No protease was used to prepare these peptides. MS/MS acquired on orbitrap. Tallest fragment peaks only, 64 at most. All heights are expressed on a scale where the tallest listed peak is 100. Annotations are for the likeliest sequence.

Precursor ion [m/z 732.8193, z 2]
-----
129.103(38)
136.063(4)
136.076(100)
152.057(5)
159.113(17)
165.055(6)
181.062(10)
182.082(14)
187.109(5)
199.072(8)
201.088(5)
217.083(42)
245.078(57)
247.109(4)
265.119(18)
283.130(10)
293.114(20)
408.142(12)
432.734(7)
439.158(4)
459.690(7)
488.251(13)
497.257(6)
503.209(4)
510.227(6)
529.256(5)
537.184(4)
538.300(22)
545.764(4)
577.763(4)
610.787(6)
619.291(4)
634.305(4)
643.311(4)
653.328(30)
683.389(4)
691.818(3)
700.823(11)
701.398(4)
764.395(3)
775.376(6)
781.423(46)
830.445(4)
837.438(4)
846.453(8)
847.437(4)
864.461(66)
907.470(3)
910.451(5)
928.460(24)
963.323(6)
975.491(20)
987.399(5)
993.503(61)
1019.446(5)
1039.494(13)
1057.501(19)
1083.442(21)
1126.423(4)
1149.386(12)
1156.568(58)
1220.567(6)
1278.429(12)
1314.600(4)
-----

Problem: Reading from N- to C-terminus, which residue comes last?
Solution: Tyrosine, written Y.

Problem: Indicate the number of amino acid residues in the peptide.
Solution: Peptide length = 11 residues.

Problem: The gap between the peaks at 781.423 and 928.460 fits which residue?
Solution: The residue mass of methionine (M) with oxidation is 147.035, which matches the gap of 147.037.

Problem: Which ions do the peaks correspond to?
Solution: 182.082 = y1 +Y; 283.130 = y2 +T; 538.300 = y4 +RV; 653.328 = y5 +D; 781.423 = y6 +K; 928.460 = y7 +M(ox); 1057.501 = y8 +E; 529.256 = y8²⁺; 1220.567 = y9 +Y; 610.787 = y9²⁺; 245.078 = b2 +DE; 408.142 = b3 +Y; 537.184 = b4 +E; 1083.442 = b8; 265.119 = y2-H2O; 764.395 = y6-NH3; 864.461 = y7-CH4SO; 910.451 = y7-H2O; 993.503 = y8-CH4SO; 1039.494 = y8-H2O; 497.257 = y8-CH4SO²⁺; 1156.568 = y9-CH4SO; 1019.446 = b8-CH4SO; 217.083 = a2; 700.823 = parent-CH4SO²⁺; 293.114 = internal EY; 136.076 = immonium Y

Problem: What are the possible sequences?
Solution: DEYEM(ox)KDRVTY
Confidence in the match: secure, 99%
Could also be: -

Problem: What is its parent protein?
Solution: Dedicator of cytokinesis protein 8 (DOCK8, Q8NF50), residues 1873 to 1883.

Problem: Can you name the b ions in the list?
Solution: b2, b3, b4 and b8.